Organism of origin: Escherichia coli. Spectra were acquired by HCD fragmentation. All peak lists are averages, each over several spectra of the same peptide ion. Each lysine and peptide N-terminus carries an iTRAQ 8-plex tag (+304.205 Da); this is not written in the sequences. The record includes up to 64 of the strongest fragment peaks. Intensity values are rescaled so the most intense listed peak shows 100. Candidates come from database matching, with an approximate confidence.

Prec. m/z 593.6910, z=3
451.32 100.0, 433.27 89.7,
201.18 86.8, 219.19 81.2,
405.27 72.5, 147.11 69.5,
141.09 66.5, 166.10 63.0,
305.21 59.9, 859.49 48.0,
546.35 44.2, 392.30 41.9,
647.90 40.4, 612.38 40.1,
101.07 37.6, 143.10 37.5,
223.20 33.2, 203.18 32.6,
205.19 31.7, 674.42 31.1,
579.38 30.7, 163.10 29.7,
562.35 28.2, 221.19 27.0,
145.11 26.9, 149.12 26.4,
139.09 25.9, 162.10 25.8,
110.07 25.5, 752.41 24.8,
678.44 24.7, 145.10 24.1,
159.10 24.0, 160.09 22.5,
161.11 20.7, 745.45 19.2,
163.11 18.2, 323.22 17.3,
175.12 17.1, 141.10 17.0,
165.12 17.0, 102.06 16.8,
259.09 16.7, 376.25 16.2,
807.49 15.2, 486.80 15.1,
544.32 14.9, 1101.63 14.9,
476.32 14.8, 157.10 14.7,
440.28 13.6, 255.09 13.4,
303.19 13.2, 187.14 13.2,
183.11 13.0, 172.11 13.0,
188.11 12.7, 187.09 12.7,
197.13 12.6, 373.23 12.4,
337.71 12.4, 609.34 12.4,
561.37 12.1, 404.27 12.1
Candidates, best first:
1. QLQANIEVQK [99%]
Molecular formula: C64[13C]14H135N21[15N]2O23
Monoisotopic mass: 1778.0512 Da
Explained intensity: 34%
Cleavages seen: 9 of 9
Source protein: Multidrug export protein EmrA (emrA, P27303)
Location: 124-133
Protein's organism: Escherichia coli
Marked peaks:
451.32 100.0 "y1", 433.27 89.7 "b1",
201.18 86.8 "none", 219.19 81.2 "none",
405.27 72.5 "a1", 147.11 69.5 "none",
141.09 66.5 "none", 166.10 63.0 "none",
305.21 59.9 "tag ion", 859.49 48.0 "b5",
546.35 44.2 "b2", 392.30 41.9 "none",
647.90 40.4 "none", 612.38 40.1 "none",
101.07 37.6 "imm(Q)", 143.10 37.5 "none",
223.20 33.2 "none", 203.18 32.6 "none",
205.19 31.7 "none", 674.42 31.1 "b3",
579.38 30.7 "y2", 163.10 29.7 "none",
562.35 28.2 "y2-NH3", 221.19 27.0 "none",
145.11 26.9 "none", 149.12 26.4 "none",
139.09 25.9 "none", 162.10 25.8 "none",
110.07 25.5 "none", 752.41 24.8 "none",
678.44 24.7 "y3", 145.10 24.1 "none",
159.10 24.0 "none", 160.09 22.5 "none",
161.11 20.7 "none", 745.45 19.2 "b4",
163.11 18.2 "none", 323.22 17.3 "none",
175.12 17.1 "none", 141.10 17.0 "none",
165.12 17.0 "none", 102.06 16.8 "imm(E)",
259.09 16.7 "none", 376.25 16.2 "none",
807.49 15.2 "y4", 486.80 15.1 "none",
544.32 14.9 "none", 1101.63 14.9 "b7",
476.32 14.8 "none", 157.10 14.7 "none",
440.28 13.6 "none", 255.09 13.4 "none",
303.19 13.2 "none", 187.14 13.2 "none",
183.11 13.0 "none", 172.11 13.0 "none",
188.11 12.7 "none", 187.09 12.7 "none",
197.13 12.6 "none", 373.23 12.4 "none",
337.71 12.4 "none", 609.34 12.4 "none",
561.37 12.1 "y2-H2O", 404.27 12.1 "none"